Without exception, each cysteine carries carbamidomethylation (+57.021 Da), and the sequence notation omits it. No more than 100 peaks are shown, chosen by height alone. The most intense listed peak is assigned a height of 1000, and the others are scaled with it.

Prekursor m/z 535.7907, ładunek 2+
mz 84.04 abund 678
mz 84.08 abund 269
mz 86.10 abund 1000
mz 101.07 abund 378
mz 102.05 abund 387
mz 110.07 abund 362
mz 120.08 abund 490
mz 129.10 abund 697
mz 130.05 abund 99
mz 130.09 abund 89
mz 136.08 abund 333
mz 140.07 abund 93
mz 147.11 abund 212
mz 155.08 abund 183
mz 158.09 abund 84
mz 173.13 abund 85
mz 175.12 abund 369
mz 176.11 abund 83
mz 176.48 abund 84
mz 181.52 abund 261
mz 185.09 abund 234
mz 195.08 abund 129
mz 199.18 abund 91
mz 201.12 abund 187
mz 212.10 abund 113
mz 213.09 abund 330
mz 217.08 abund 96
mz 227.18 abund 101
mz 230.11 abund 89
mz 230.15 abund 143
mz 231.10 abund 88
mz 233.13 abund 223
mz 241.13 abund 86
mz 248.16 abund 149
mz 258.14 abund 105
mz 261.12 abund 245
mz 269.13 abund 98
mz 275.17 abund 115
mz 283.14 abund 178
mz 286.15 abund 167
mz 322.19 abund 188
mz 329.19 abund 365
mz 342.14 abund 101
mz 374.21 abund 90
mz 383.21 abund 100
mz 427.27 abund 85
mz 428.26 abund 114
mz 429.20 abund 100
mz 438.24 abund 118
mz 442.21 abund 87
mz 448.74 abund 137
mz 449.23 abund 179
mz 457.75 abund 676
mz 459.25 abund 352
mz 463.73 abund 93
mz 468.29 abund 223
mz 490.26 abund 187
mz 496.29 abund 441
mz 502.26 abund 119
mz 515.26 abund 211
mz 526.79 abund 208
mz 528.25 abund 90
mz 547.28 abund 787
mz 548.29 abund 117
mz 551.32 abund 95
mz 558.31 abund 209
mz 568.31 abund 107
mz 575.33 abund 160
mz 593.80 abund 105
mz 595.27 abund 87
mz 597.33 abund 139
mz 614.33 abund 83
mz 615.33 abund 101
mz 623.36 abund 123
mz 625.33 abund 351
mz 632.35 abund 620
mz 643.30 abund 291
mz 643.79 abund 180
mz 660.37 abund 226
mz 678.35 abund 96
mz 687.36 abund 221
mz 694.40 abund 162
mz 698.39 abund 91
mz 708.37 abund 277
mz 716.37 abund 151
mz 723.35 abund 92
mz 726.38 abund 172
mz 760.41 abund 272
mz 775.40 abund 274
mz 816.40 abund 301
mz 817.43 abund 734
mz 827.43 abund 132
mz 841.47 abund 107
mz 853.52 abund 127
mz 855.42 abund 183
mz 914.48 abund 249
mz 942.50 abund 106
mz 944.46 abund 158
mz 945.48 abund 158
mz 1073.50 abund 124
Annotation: y1 +R at 175.12, y3 +PG at 329.19, y4 +V at 428.26, y5 +F at 575.33, y6 +G at 632.35, y7 +Q at 760.41, y8 +G at 817.43, y9 +P at 914.48, y9²⁺ at 457.75, y1-NH3 at 158.09, y6-NH3 at 615.33, y9-NH3²⁺ at 449.23, a2 at 129.10, p-H2O²⁺ at 526.79, int(PGQ) at 283.14, immonium Q-NH3 at 84.04, immonium Q at 101.07, immonium F at 120.08
Candidates, best first:
- GVPGQGFVPGR (confidence 0.99)
Modified residues: none
Matched intensity: 31%
Backbone bonds with an ion: 8 of 10
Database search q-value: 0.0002
Order not fixed by the main ion series: G1-V2, P9-G10
Another precursor seems to contribute: REPLETEPDEQEEVHFR [z=4] - b2 at 286.15, y2 at 322.19, b3 at 383.21, y3 at 459.25, b4 at 496.29, y4 at 558.31, b5 at 625.33, y5 at 687.36, b6 at 726.38, y6 at 816.40, b7 at 855.42, y7 at 944.46, y8 at 1073.50

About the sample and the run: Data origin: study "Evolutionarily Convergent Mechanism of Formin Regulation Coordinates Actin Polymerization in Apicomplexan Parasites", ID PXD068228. Species sampled: Toxoplasma gondii ME49. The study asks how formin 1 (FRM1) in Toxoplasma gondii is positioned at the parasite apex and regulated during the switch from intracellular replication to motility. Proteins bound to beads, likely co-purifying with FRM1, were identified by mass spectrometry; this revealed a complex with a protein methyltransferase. Recorded for this sample: strain: ME49; extract: in-gel tryptic digest. Digestion enzyme: trypsin. The instrument used was Orbitrap Eclipse.